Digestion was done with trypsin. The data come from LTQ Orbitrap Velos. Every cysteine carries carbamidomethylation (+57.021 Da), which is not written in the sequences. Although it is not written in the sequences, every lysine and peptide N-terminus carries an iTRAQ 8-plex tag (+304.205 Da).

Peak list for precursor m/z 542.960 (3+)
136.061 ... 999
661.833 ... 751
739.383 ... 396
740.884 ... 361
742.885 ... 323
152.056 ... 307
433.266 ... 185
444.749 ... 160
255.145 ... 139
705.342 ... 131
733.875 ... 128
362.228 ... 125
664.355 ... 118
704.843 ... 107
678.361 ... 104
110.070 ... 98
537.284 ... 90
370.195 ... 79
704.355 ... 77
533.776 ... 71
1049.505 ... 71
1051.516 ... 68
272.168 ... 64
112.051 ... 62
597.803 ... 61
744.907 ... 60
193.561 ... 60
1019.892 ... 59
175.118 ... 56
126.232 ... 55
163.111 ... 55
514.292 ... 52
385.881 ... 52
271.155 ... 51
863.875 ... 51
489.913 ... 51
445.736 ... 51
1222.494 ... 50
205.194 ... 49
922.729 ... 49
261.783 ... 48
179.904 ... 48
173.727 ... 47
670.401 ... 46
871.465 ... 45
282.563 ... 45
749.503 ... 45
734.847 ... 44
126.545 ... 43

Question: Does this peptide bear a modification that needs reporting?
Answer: Negative.

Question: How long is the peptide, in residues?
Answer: Its length is 13 residues.

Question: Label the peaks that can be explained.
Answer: 175.118 is y1, 272.168 is y2, 739.383 is y6, 370.195 is y6^2, 533.776 is y10^2, 597.803 is y11^2, 362.228 is b1, 433.266 is b2, 444.749 is b7^2, 678.361 is b11^2, 255.145 is y2-NH3, 1049.505 is y10-NH3, 871.465 is b7-NH3, 537.284 is precursor-NH3^3

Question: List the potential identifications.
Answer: {"GAQGGGRPQNQPR": "99%"}

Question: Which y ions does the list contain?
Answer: y1, y2, y6, y10 and y11.

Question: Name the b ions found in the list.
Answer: b1, b2, b7 and b11.

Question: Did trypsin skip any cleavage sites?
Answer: The peptide contains none.

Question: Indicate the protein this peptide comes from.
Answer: Uncharacterized protein (PTTT1_LOCUS37578, A0A8J9SBM9), residues 17 to 29.